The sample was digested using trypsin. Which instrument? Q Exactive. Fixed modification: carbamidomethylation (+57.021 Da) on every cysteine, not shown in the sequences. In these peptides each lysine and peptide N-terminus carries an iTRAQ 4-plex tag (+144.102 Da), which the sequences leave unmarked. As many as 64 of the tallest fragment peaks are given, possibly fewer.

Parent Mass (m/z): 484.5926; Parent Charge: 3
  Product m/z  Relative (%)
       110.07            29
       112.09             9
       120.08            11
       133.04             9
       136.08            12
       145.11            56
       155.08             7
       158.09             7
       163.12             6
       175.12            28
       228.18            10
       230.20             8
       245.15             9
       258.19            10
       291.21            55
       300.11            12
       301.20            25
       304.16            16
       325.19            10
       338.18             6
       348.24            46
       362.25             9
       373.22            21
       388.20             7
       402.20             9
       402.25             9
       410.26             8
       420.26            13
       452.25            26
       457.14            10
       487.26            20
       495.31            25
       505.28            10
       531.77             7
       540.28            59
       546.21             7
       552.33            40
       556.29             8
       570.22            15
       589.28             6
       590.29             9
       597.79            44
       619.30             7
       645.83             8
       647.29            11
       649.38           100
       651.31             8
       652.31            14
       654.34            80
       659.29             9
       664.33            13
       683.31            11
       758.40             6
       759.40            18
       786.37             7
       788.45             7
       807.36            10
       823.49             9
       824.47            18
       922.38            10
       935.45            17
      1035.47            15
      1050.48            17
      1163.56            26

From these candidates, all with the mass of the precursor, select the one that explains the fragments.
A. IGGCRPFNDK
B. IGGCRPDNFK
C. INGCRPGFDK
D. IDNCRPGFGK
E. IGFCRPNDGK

Candidate D: IDNCRPGFGK. How many b and y ions match? 3 for A, 4 for B, 4 for C, 13 for D and 4 for E.

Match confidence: 99%
Annotation:
291.21	y1 +K
348.24	y2 +G
495.31	y3 +F
552.33	y4 +G
649.38	y5 +P
325.19	y5^2
540.28	y8^2 +NCR
597.79	y9^2 +D
258.19	b1 +I
373.22	b2 +D
487.26	b3 +N
647.29	b4 +C
402.20	b5^2 +R
788.45	y6-17
531.77	y8-17^2
589.28	y9-17^2
786.37	b5-17
230.20	a1
619.30	a4
155.08	internal PG
546.21	internal DNCR
112.09	imm R-17
120.08	imm F
133.04	imm C(cam)
145.11	whole tag